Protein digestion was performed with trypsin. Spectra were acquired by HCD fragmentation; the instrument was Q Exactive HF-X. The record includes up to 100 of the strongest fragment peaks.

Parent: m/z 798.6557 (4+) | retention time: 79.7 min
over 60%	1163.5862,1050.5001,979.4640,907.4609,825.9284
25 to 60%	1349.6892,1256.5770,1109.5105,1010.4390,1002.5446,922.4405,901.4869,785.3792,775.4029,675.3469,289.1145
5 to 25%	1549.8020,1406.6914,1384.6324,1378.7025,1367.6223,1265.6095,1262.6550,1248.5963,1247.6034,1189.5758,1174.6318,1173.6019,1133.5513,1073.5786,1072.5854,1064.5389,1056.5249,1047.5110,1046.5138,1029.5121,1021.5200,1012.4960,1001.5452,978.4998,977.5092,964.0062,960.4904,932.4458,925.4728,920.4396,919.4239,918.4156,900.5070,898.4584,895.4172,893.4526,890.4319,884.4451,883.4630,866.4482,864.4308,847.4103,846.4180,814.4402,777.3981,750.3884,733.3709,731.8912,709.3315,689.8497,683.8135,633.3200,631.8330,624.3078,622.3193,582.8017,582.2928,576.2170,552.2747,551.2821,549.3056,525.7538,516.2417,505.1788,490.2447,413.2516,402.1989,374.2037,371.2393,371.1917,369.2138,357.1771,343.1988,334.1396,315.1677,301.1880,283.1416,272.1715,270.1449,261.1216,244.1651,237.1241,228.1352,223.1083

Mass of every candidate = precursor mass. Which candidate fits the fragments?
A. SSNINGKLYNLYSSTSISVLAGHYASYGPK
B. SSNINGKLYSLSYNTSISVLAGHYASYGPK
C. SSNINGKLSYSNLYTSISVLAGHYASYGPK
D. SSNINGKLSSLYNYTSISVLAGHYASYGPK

Pick C, SSNINGKLSYSNLYTSISVLAGHYASYGPK. Matched b and y ions stand at 26 for A, 27 for B, 32 for C and 29 for D.

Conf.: 99%
Peak annotations: internal-NI (228.14), y2 (244.17), a3 (261.12), b3 (289.11), y3 (301.19), internal-SNI (315.17), a4 (374.20), b4 (402.20), internal-INGK (413.25), b5 (516.24), y10++ (525.75), y5 (551.28), y11++ (582.29), y6 (622.32), b12-H2O++ (624.31), y12++ (631.83), b12++ (633.32), y13++ (675.35), b13++ (689.85), y14++ (731.89), y15++ (775.40), y7 (785.38), b8 (814.44), y16++ (825.93), b9-H2O (883.46), b9-NH3 (884.45), y17-H2O++ (898.46), b9 (901.49), y17++ (907.46), y8 (922.44), y18++ (964.01), y9 (979.46), y19-NH3++ (1012.50), b10-H2O (1046.51), b10-NH3 (1047.51), y10 (1050.50), b10 (1064.54), b11-H2O (1133.55), y11 (1163.59), y22++ (1189.58), b12-H2O (1247.60), b12-NH3 (1248.60), y12 (1262.66), b12 (1265.61), y13 (1349.69), b13 (1378.70), y15 (1549.80)